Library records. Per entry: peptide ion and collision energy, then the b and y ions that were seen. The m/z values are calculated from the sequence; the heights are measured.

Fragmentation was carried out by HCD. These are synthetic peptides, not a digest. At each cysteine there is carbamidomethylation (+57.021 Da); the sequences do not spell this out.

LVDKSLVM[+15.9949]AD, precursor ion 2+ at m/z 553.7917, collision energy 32
mass_to_charge: 134.045, relInt: 42, label: y1
mass_to_charge: 205.082, relInt: 100, label: y2
mass_to_charge: 213.160, relInt: 80, label: b2
mass_to_charge: 328.187, relInt: 11, label: b3
mass_to_charge: 352.117, relInt: 74, label: y3
mass_to_charge: 378.237, relInt: 9, label: b7(2+)
mass_to_charge: 451.186, relInt: 15, label: y4
mass_to_charge: 451.754, relInt: 23, label: b8(2+)
mass_to_charge: 456.282, relInt: 13, label: b4
mass_to_charge: 543.314, relInt: 43, label: b5
mass_to_charge: 564.270, relInt: 4, label: y5
mass_to_charge: 651.302, relInt: 5, label: y6
mass_to_charge: 656.398, relInt: 28, label: b6
mass_to_charge: 755.466, relInt: 69, label: b7
mass_to_charge: 779.397, relInt: 11, label: y7
mass_to_charge: 894.424, relInt: 95, label: y8
mass_to_charge: 902.502, relInt: 26, label: b8
mass_to_charge: 973.539, relInt: 2, label: b9
mass_to_charge: 993.492, relInt: 28, label: y9

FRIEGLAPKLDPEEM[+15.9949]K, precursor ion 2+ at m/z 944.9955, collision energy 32
mass_to_charge: 147.113, relInt: 3, label: y1
mass_to_charge: 294.148, relInt: 16, label: y2
mass_to_charge: 304.177, relInt: 4, label: b2
mass_to_charge: 423.191, relInt: 7, label: y3
mass_to_charge: 546.303, relInt: 14, label: b4
mass_to_charge: 552.233, relInt: 3, label: y4
mass_to_charge: 587.295, relInt: 3, label: y10(2+)
mass_to_charge: 603.325, relInt: 3, label: b5
mass_to_charge: 620.856, relInt: 5, label: b11(2+)
mass_to_charge: 649.286, relInt: 78, label: y5
mass_to_charge: 716.409, relInt: 11, label: b6
mass_to_charge: 733.904, relInt: 4, label: b13(2+)
mass_to_charge: 764.313, relInt: 5, label: y6
mass_to_charge: 787.446, relInt: 35, label: b7
mass_to_charge: 798.425, relInt: 18, label: b14(2+)
mass_to_charge: 871.943, relInt: 3, label: b15(2+)
mass_to_charge: 877.397, relInt: 3, label: y7
mass_to_charge: 884.499, relInt: 3, label: b8
mass_to_charge: 1012.594, relInt: 9, label: b9
mass_to_charge: 1102.545, relInt: 7, label: y9
mass_to_charge: 1125.678, relInt: 9, label: b10
mass_to_charge: 1173.582, relInt: 1, label: y10
mass_to_charge: 1240.705, relInt: 100, label: b11
mass_to_charge: 1466.800, relInt: 5, label: b13
mass_to_charge: 1595.843, relInt: 5, label: b14

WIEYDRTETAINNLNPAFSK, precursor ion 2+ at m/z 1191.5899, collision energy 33
mass_to_charge: 147.113, relInt: 4, label: y1
mass_to_charge: 234.145, relInt: 15, label: y2
mass_to_charge: 300.171, relInt: 4, label: b2
mass_to_charge: 381.213, relInt: 27, label: y3
mass_to_charge: 429.213, relInt: 3, label: b3
mass_to_charge: 549.303, relInt: 100, label: y5
mass_to_charge: 663.346, relInt: 20, label: y6
mass_to_charge: 746.857, relInt: 3, label: b12(2+)
mass_to_charge: 776.430, relInt: 4, label: y7
mass_to_charge: 803.878, relInt: 15, label: b13(2+)
mass_to_charge: 838.442, relInt: 12, label: y15(2+)
mass_to_charge: 860.420, relInt: 9, label: b14(2+)
mass_to_charge: 917.442, relInt: 3, label: b15(2+)
mass_to_charge: 977.487, relInt: 4, label: y17(2+)
mass_to_charge: 1004.516, relInt: 11, label: y9
mass_to_charge: 1042.008, relInt: 3, label: y18(2+)
mass_to_charge: 1093.495, relInt: 8, label: b8
mass_to_charge: 1194.543, relInt: 3, label: b9
mass_to_charge: 1265.580, relInt: 12, label: b10
mass_to_charge: 1378.664, relInt: 15, label: b11
mass_to_charge: 1833.877, relInt: 11, label: b15

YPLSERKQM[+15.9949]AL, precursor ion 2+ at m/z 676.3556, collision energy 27
mass_to_charge: 203.139, relInt: 3, label: y2
mass_to_charge: 261.123, relInt: 22, label: b2
mass_to_charge: 350.174, relInt: 9, label: y3
mass_to_charge: 374.207, relInt: 8, label: b3
mass_to_charge: 489.755, relInt: 4, label: y8(2+)
mass_to_charge: 501.772, relInt: 4, label: b8(2+)
mass_to_charge: 546.298, relInt: 14, label: y9(2+)
mass_to_charge: 575.290, relInt: 31, label: b9(2+)
mass_to_charge: 590.282, relInt: 6, label: b5
mass_to_charge: 594.824, relInt: 100, label: y10(2+)
mass_to_charge: 606.328, relInt: 3, label: y5
mass_to_charge: 610.808, relInt: 53, label: b10(2+)
mass_to_charge: 762.429, relInt: 12, label: y6
mass_to_charge: 874.478, relInt: 14, label: b7
mass_to_charge: 891.472, relInt: 8, label: y7
mass_to_charge: 978.504, relInt: 31, label: y8
mass_to_charge: 1002.537, relInt: 10, label: b8
mass_to_charge: 1091.588, relInt: 26, label: y9
mass_to_charge: 1188.641, relInt: 5, label: y10

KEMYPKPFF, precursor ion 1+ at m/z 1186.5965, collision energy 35
mass_to_charge: 258.145, relInt: 13, label: b2
mass_to_charge: 313.155, relInt: 15, label: y2
mass_to_charge: 410.207, relInt: 100, label: y3
mass_to_charge: 538.302, relInt: 14, label: y4
mass_to_charge: 552.249, relInt: 42, label: b4
mass_to_charge: 635.355, relInt: 42, label: y5
mass_to_charge: 649.301, relInt: 8, label: b5
mass_to_charge: 777.396, relInt: 26, label: b6
mass_to_charge: 798.419, relInt: 7, label: y6
mass_to_charge: 874.449, relInt: 2, label: b7
mass_to_charge: 929.459, relInt: 3, label: y7
mass_to_charge: 1021.518, relInt: 7, label: b8

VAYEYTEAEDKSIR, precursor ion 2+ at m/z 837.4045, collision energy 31
mass_to_charge: 171.113, relInt: 20, label: b2
mass_to_charge: 175.119, relInt: 17, label: y1
mass_to_charge: 288.203, relInt: 4, label: y2
mass_to_charge: 334.176, relInt: 27, label: b3
mass_to_charge: 375.235, relInt: 14, label: y3
mass_to_charge: 463.219, relInt: 25, label: b4
mass_to_charge: 474.243, relInt: 2, label: y8(2+)
mass_to_charge: 503.330, relInt: 39, label: y4
mass_to_charge: 524.767, relInt: 12, label: y9(2+)
mass_to_charge: 606.299, relInt: 28, label: y10(2+)
mass_to_charge: 618.357, relInt: 17, label: y5
mass_to_charge: 626.282, relInt: 5, label: b5
mass_to_charge: 670.820, relInt: 23, label: y11(2+)
mass_to_charge: 747.400, relInt: 24, label: y6
mass_to_charge: 752.352, relInt: 77, label: y12(2+)
mass_to_charge: 787.870, relInt: 31, label: y13(2+)
mass_to_charge: 818.437, relInt: 54, label: y7
mass_to_charge: 927.409, relInt: 2, label: b8
mass_to_charge: 947.479, relInt: 49, label: y8
mass_to_charge: 1048.527, relInt: 100, label: y9
mass_to_charge: 1056.452, relInt: 2, label: b9
mass_to_charge: 1211.590, relInt: 91, label: y10
mass_to_charge: 1340.633, relInt: 37, label: y11
mass_to_charge: 1503.696, relInt: 14, label: y12
mass_to_charge: 1574.733, relInt: 3, label: y13